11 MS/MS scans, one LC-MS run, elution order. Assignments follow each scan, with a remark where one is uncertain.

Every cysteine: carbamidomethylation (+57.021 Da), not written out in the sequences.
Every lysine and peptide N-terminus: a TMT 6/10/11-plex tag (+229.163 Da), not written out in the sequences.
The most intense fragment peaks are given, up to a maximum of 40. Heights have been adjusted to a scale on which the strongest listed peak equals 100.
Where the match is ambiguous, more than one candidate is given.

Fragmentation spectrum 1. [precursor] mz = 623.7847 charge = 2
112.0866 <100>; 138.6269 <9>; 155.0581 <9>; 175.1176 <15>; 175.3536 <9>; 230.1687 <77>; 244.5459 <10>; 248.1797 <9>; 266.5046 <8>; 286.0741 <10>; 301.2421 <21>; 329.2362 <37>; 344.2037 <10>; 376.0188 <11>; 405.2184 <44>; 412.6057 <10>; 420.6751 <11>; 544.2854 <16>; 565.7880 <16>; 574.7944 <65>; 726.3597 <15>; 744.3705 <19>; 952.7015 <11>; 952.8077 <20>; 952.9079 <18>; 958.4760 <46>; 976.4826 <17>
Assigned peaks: nothing assigned
Candidate peptides: unknown

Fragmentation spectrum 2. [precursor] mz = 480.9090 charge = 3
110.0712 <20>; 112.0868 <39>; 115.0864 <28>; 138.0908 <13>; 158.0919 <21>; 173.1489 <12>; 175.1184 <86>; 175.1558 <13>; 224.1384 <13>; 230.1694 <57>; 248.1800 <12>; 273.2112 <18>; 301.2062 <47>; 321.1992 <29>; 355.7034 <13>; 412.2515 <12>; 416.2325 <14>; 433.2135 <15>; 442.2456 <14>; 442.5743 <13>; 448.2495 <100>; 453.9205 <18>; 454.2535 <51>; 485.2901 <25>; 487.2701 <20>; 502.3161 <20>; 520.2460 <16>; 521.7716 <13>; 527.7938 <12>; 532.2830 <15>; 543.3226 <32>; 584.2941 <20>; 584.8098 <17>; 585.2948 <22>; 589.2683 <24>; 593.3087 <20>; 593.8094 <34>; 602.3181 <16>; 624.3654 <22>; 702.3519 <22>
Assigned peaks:
  175.1184 y1
  433.2135 y4
  520.2460 y5
  301.2062 b1
  485.2901 b3
  321.1992 b4^2+
  158.0919 y1-NH3
  589.2683 y6-H3PO4
  702.3519 y7-H3PO4
  521.7716 y10-H3PO4^2+
  624.3654 b4-NH3
  412.2515 b6-H3PO4^2+
  527.7938 b9-H3PO4^2+
  584.8098 b10-H3PO4^2+
  273.2112 a1
  448.2495 p-H3PO4^3+
  112.0868 imm(R-NH3)
  230.1694 intact tag
Candidate peptides:
* APSRLS(ph)SSGNR | fair, 75%

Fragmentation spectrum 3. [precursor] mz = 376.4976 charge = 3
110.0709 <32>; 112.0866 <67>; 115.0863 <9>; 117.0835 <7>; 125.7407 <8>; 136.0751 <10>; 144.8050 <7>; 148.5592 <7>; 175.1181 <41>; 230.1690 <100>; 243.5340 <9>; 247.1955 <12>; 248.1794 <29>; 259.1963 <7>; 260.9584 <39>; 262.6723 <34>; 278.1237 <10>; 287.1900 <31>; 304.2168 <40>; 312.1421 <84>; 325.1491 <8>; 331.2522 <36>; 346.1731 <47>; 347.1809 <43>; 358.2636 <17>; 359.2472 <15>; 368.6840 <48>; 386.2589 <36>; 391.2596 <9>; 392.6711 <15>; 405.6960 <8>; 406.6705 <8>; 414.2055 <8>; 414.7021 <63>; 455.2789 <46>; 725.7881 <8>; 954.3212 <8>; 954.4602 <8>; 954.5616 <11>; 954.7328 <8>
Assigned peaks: nothing assigned
Candidate peptides: no confident match

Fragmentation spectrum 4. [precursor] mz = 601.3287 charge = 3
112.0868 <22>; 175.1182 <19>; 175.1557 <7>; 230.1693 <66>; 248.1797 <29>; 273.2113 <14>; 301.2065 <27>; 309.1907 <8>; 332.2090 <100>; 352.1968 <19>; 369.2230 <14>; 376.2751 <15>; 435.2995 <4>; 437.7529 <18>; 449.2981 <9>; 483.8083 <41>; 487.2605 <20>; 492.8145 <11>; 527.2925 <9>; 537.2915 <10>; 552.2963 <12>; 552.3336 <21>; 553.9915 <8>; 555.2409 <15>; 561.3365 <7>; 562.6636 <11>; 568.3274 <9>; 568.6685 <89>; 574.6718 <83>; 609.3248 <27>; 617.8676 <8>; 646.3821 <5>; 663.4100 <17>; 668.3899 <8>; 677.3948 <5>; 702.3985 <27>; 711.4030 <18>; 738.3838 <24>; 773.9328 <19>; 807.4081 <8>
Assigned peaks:
  175.1182 y1
  369.2230 y3
  527.2925 y5
  738.3838 y7
  301.2065 b1
  449.2981 b5^2+
  352.1968 y3-NH3
  807.4081 y8-H3PO4
  702.3985 y12-H3PO4^2+
  483.8083 b6-H3PO4^2+
  617.8676 b9-H3PO4^2+
  668.3899 b10-H3PO4^2+
  273.2113 a1
  568.6685 p-H3PO4^3+
  112.0868 imm(R-NH3)
  230.1693 intact tag
Candidate peptides:
* APAKAS(ph)PNGTPPR | good, 95%
Share of listed intensity explained: 46%

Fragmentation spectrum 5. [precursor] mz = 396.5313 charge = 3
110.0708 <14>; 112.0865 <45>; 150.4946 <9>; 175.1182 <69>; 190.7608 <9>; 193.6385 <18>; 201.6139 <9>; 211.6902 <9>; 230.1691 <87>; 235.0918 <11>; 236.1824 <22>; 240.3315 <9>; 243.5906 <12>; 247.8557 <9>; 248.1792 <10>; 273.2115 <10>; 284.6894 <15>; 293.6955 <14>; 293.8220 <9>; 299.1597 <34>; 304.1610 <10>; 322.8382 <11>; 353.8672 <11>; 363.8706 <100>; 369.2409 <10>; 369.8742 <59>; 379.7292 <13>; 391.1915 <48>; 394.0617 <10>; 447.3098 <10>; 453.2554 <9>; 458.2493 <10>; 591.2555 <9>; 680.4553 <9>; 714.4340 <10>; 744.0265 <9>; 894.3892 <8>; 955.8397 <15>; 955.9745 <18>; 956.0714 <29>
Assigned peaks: nothing assigned
Candidate peptides: none found

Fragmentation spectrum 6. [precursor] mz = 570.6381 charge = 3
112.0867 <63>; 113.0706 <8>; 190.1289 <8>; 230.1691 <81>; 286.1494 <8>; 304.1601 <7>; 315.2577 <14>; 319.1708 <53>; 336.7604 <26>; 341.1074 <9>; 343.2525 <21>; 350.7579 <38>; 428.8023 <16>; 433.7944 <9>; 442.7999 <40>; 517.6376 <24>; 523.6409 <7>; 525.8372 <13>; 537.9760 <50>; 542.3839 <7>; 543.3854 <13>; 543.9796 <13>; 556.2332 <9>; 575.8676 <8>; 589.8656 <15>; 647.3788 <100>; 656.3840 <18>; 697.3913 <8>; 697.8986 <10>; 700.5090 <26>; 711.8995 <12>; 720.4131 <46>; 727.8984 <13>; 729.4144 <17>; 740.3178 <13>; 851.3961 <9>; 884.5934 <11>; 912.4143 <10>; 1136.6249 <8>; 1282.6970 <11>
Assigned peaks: nothing assigned
Candidate peptides: unknown

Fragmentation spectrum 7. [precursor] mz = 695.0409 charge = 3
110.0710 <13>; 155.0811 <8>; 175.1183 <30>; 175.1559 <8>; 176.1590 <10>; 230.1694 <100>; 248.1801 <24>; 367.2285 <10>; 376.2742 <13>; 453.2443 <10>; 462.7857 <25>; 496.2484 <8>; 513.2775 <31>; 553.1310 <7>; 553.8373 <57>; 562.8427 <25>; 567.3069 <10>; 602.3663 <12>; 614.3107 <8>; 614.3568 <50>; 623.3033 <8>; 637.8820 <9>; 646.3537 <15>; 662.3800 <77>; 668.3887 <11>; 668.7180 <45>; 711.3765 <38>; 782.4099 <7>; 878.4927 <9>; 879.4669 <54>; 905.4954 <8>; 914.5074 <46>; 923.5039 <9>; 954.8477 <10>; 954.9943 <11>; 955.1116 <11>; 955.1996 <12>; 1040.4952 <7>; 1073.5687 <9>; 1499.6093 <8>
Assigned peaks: nothing assigned
Candidate peptides: no confident match

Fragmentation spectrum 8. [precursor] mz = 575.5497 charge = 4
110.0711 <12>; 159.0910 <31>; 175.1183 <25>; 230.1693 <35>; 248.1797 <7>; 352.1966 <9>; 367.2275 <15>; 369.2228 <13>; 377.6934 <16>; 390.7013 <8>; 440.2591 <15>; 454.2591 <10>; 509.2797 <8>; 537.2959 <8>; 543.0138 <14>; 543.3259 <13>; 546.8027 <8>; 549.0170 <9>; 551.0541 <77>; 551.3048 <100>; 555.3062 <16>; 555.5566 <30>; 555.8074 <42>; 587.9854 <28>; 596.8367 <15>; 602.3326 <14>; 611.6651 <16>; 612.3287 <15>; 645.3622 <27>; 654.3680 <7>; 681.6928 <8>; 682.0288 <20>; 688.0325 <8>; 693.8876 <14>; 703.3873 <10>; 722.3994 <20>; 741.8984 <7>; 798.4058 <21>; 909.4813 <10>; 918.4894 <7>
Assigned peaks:
  175.1183 y1
  369.2228 y3
  440.2591 y4
  367.2275 b1
  454.2591 b2
  555.3062 b3
  798.4058 b5
  352.1966 y3-NH3
  509.2797 y5-H3PO4
  703.3873 y7-H3PO4
  537.2959 b3-H2O
  390.7013 b5-H2O^2+
  551.0541 p-H3PO4^4+
  110.0711 imm(H)
  159.0910 imm(W)
  230.1693 intact tag
  551.3048 p-H3PO4^4+ iso1
Candidate peptides:
* HSTWGPPPRPRPPS(ph)APPR | firm, 98%
Share of listed intensity explained: 54%

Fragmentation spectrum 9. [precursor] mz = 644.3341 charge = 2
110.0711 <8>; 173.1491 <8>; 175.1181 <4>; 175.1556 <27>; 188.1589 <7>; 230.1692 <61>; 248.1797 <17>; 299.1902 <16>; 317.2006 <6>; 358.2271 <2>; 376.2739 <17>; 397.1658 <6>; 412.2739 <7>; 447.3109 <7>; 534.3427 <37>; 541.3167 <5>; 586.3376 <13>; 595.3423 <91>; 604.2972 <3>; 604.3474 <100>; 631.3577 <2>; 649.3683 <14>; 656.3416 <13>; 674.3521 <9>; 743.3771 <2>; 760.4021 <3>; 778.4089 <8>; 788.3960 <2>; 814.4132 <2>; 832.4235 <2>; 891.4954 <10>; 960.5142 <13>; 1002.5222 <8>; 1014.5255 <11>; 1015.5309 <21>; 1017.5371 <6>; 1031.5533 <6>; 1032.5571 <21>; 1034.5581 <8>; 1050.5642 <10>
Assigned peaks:
  376.2739 y1
  447.3109 y2
  534.3427 y3
  649.3683 y4
  778.4089 y5
  891.4954 y6
  397.1658 b1
  631.3577 y4-H2O
  760.4021 y5-H2O
  412.2739 b2-H3PO4
  541.3167 b3-H3PO4
  656.3416 b4-H3PO4
  743.3771 b5-H3PO4
  814.4132 b6-H3PO4
  595.3423 p-H3PO4^2+
  230.1692 intact tag
Candidate peptides:
* S(ph)LEDSAK | firm, 99%
Share of listed intensity explained: 46%

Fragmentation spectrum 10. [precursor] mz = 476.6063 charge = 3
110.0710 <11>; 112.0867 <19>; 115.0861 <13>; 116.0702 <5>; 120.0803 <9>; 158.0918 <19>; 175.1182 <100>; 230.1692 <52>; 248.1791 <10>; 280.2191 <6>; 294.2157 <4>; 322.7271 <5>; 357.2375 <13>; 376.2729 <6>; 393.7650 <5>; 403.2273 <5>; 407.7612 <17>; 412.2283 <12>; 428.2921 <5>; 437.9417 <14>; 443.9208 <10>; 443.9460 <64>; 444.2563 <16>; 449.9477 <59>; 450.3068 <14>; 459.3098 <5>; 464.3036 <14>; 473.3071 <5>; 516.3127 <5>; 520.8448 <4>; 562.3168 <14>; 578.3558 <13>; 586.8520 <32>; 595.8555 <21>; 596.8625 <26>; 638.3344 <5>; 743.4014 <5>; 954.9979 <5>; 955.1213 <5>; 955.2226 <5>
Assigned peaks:
  175.1182 y1
  403.2273 y3
  516.3127 y4
  294.2157 b1^2+
  322.7271 b2^2+
  158.0918 y1-NH3
  743.4014 y7-H3PO4
  357.2375 b3-H3PO4^2+
  407.7612 b4-H3PO4^2+
  464.3036 b5-H3PO4^2+
  520.8448 b6-H3PO4^2+
  578.3558 b7-H3PO4^2+
  443.9460 p-H3PO4^3+
  112.0867 imm(R-NH3)
  230.1692 intact tag
Candidate peptides:
* KGS(ph)TLLDR | good, 85%
* KGST(ph)LLDR | speculative, 10%
Share of listed intensity explained: 52%

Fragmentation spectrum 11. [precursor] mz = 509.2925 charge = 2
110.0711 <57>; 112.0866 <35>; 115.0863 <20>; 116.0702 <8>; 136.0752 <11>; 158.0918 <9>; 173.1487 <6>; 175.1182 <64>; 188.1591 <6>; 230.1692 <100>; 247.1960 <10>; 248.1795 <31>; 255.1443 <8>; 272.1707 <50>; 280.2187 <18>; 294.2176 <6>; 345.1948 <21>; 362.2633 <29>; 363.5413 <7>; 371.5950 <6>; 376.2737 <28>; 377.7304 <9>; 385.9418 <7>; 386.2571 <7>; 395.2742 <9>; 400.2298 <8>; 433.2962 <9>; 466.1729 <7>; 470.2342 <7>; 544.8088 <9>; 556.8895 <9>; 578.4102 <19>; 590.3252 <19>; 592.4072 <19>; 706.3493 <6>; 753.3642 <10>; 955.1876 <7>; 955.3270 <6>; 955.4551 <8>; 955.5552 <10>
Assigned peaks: nothing assigned
Candidate peptides: none found

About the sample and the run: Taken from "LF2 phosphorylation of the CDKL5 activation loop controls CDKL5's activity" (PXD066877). Sample from Chlamydomonas reinhardtii. Conditions of this sample: method: TMT 6-plex, Q Exactive Plus. Digestion: trypsin. Precursor fragmentation: HCD.